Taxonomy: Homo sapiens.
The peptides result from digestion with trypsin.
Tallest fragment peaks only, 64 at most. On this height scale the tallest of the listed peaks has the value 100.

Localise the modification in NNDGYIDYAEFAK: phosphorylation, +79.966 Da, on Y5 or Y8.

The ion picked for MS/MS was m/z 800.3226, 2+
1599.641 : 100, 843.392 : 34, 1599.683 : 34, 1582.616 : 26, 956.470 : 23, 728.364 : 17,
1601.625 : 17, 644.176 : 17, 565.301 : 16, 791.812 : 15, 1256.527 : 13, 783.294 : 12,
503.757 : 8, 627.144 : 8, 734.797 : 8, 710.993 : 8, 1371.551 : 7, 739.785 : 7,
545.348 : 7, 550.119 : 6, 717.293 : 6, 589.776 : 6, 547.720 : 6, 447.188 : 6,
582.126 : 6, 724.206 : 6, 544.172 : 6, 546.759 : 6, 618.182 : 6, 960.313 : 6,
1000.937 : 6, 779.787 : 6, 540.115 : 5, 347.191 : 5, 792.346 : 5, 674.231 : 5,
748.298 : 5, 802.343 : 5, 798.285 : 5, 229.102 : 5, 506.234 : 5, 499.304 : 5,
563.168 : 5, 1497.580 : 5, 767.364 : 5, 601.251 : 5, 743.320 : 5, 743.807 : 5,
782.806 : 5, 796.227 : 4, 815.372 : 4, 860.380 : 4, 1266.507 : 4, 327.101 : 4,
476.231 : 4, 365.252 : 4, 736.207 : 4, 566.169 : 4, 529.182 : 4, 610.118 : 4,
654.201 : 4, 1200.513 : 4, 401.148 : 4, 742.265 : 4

It is on Y5, making the peptide NNDGY[Phospho]IDYAEFAK. Fits Y5, not Y8: y(6) at 728.364, y(7) at 843.392 and y(8) at 956.470.

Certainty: 99%
Ion assignments: 401.15 [b(4)]; 565.30 [y(5)]; 627.14 [b(5)-17]; 644.18 [b(5)]; 728.36 [y(6)]; 734.80 [y(12)-17(2+)]; 791.81 [p-17(2+)]; 843.39 [y(7)]; 956.47 [y(8)]; 1256.53 [y(10)]; 1371.55 [y(11)]; 1599.64 [p]